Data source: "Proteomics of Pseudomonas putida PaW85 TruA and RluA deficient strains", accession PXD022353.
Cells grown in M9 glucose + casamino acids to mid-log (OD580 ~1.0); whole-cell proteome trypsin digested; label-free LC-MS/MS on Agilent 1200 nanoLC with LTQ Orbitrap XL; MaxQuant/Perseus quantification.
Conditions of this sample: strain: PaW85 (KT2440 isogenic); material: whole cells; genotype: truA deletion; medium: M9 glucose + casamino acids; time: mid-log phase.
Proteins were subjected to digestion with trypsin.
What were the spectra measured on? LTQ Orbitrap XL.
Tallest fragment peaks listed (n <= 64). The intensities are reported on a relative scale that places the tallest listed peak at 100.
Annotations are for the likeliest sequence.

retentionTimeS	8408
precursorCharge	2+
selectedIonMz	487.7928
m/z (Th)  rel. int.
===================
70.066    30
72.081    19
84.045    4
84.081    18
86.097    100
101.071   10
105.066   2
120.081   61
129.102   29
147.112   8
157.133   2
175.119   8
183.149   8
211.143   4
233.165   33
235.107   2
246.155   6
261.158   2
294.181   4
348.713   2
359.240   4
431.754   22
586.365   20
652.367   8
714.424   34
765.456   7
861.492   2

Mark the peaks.
| m/z | ion |
|---|---|
| 175.119 | y1 |
| 246.155 | y2 |
| 359.240 | y3 |
| 586.365 | y5 |
| 714.424 | y6 |
| 861.492 | y7 |
| 261.158 | b2 |
| 233.165 | a2 |
| 84.045 | immonium Q-17 |
| 86.097 | immonium L/I |
| 101.071 | immonium Q |
| 120.081 | immonium F |

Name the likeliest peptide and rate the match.
LFQNLIAR 99%